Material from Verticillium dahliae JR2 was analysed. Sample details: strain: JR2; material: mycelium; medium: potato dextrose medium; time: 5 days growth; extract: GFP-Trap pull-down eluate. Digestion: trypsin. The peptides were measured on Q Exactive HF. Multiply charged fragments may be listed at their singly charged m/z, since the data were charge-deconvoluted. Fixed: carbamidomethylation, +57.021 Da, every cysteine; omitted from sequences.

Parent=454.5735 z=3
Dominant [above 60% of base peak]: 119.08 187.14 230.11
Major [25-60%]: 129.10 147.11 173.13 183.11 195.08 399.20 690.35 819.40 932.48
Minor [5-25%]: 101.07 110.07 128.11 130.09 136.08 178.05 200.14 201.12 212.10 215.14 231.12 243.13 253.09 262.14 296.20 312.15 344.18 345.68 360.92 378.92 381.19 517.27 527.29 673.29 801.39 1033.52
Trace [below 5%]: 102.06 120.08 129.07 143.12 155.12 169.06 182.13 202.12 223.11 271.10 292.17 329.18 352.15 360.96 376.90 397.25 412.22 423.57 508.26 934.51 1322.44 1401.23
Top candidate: TQVTIEYKHDK
Match confidence: 0.99
Modified residues: none | Calculated mass: 1360.6987 Da | Precursor mass error: -0.0 ppm | Bond coverage: 9 of 10 | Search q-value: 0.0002
Identified fragments:
* 101.07 = Imm-Q
* 102.06 = Imm-E
* 110.07 = Imm-H
* 129.10 = y1-H2O
* 130.09 = y1-NH3
* 136.08 = Imm-Y
* 147.11 = y1
* 173.13 = VT-CO internal
* 183.11 = VT-H2O internal
* 187.14 = TI-CO internal
* 201.12 = VT internal
* 202.12 = a2
* 212.10 = b2-H2O
* 215.14 = TI internal
* 230.11 = b2
* 243.13 = IE internal
* 253.09 = HD internal
* 262.14 = y2
* 292.17 = YK internal
* 312.15 = b3-NH3
* 329.18 = b3
* 344.18 = TIE internal
* 345.68 = y5++
* 381.19 = y3-H2O
* 399.20 = y3
* 412.22 = b4-H2O
* 508.26 = y8-H2O++
* 517.27 = y8++
* 527.29 = y4
* 690.35 = y5
* 801.39 = y6-H2O
* 819.40 = y6
* 932.48 = y7
* 1033.52 = y8